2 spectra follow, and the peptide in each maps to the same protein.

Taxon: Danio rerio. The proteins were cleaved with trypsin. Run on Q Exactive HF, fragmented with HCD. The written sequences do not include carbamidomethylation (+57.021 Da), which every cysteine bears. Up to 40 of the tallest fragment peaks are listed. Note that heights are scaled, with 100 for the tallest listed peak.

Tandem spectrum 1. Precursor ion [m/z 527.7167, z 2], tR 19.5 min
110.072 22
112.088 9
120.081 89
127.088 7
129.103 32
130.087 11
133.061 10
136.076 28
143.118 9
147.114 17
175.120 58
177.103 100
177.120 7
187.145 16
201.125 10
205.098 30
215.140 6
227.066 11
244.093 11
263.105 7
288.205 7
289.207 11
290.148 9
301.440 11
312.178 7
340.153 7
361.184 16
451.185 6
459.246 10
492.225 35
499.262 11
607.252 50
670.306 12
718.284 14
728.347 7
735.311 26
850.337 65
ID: GFDQDMADR
Confidence in the match: firm
Peak assignments: 175.12: y1; 290.15: y2; 361.18: y3; 492.23: y4; 607.25: y5; 735.31: y6; 850.34: y7; 205.10: b2; 718.28: y6-17; 177.10: a2; 244.09: int(DQ); 263.11: int(FD); 112.09: immonium R-17; 120.08: immonium F

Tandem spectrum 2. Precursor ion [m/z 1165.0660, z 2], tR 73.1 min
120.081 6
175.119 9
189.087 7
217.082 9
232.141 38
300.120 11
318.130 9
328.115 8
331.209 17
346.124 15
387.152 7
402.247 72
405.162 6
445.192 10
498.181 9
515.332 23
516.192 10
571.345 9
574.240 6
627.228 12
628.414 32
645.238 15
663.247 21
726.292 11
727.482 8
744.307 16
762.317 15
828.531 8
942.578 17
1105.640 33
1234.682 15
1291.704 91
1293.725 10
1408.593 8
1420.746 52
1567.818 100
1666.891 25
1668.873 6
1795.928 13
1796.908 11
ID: STESEEVFEGEYNTVLIAVGR
Confidence in the match: firm
Peak assignments: 175.12: y1; 232.14: y2; 331.21: y3; 402.25: y4; 515.33: y5; 628.41: y6; 727.48: y7; 828.53: y8; 942.58: y9; 1105.64: y10; 1234.68: y11; 1291.70: y12; 1420.75: y13; 1567.82: y14; 1666.89: y15; 1795.93: y16; 189.09: b2; 318.13: b3; 405.16: b4; 663.25: b6; 762.32: b7; 300.12: b3-18; 387.15: b4-18; 516.19: b5-18; 645.24: b6-18; 744.31: b7-18; 217.08: int(ES); 328.12: int(ESE-18); 346.12: int(ESE); 445.19: int(SEEV); 120.08: immonium F

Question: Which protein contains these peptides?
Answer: thioredoxin-disulfide reductase (NADPH) (txnrd3, A0A8M1PCD1).

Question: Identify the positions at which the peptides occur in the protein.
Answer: GFDQDMADR (330-338), STESEEVFEGEYNTVLIAVGR (376-396).

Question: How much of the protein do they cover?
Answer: 30 of 602 residues; coverage 5%.